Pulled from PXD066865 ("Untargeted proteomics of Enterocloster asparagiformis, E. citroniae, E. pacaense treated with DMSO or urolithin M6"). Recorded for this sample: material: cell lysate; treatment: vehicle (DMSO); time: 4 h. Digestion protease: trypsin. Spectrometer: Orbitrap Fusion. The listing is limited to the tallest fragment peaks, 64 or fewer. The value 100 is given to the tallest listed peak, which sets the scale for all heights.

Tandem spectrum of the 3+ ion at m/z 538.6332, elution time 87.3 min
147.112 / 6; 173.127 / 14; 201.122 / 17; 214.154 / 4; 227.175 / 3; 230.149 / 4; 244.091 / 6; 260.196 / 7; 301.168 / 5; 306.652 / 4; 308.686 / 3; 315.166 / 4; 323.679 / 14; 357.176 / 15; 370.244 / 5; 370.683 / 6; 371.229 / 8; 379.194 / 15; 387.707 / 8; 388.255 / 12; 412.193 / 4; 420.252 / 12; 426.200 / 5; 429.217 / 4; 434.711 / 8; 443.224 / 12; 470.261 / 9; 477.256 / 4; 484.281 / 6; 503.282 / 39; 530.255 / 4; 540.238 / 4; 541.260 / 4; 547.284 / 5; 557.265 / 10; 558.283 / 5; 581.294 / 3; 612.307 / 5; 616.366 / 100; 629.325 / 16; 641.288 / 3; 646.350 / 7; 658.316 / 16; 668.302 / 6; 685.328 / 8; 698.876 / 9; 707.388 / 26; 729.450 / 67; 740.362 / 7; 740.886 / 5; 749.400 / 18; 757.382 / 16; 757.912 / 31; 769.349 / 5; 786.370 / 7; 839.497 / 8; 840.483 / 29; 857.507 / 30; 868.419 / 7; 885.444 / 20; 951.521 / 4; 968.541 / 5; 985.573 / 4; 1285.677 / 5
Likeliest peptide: VTKDNAQQILDQLK 99%
Calculated mass: 1612.8784 Da; Precursor mass error: -0.4 ppm; From protein: D-galactose/methyl-galactoside binding periplasmic protein MglB (ABID13_000051, A0A3E2VFC3); Location: 362-375; Species: Enterocloster citroniae; Neutral mass: 1612.878 Da; Order not shown by the fragments: D4-N5
Fragment annotation: 147.112 y1, 260.196 y2, 388.255 y3, 503.282 y4, 616.366 y5, 308.686 y5(2+), 729.450 y6, 857.507 y7, 985.573 y8, 1285.677 y11, 707.388 y12(2+), 757.912 y13(2+), 201.122 b2, 558.283 b5, 629.325 b6, 315.166 b6(2+), 757.382 b7, 379.194 b7(2+), 885.444 b8, 443.224 b8(2+), 370.244 y3-H2O, 371.229 y3-NH3, 839.497 y7-H2O, 840.483 y7-NH3, 420.252 y7-H2O(2+), 968.541 y8-NH3, 484.281 y8-H2O(2+), 698.876 y12-NH3(2+), 749.400 y13-NH3(2+), 541.260 b5-NH3, 306.652 b6-NH3(2+), 740.362 b7-NH3, 370.683 b7-NH3(2+), 868.419 b8-NH3, 434.711 b8-NH3(2+), 173.127 a2, 227.175 int(IL), 230.149 int(TK), 244.091 int(DQ), 357.176 int(LDQ), 470.261 int(QILD)